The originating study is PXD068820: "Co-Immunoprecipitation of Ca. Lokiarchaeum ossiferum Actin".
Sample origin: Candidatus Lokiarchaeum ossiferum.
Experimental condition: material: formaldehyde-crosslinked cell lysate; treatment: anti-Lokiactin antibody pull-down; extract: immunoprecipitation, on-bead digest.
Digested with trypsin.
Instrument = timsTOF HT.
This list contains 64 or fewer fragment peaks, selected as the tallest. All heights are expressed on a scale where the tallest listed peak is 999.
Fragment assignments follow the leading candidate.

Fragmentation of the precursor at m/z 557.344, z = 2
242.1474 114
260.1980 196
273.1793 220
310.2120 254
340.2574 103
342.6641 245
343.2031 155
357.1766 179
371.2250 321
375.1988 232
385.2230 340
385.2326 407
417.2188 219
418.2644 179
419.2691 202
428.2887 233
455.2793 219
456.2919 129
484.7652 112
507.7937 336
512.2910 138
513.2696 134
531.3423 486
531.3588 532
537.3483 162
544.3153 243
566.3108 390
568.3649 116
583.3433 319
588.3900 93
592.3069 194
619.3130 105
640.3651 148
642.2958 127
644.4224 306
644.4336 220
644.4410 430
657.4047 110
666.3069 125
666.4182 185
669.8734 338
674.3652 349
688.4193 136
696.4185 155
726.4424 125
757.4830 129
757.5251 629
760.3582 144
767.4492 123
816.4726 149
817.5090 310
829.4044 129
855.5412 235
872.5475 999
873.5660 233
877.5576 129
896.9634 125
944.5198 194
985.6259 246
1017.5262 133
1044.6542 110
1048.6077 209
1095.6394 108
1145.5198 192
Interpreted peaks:
| m/z | ion |
|---|---|
| 418.2644 | y4 |
| 531.3423 | y5 +I |
| 644.4336 | y6 +L |
| 757.5251 | y7 +L |
| 872.5475 | y8 +D |
| 985.6259 | y9 +I |
| 242.1474 | b3 +AGI |
| 357.1766 | b4 +D |
| 583.3433 | b6 +LL |
| 696.4185 | b7 +I |
| 340.2574 | LLI internal |
Proposed peptide: AGIDLLIITGK [0.99]
Mods: none
Molecular formula: C51H92N12O15
Calculated monoisotopic mass: 1112.6805 Da
Matched intensity: 25%
Backbone bonds with an ion: 6 of 10
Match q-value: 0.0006
Species: Candidatus Lokiarchaeum
Precursor neutral mass: 1112.673 Da
Order taken from the database: A1-G2, I8-K11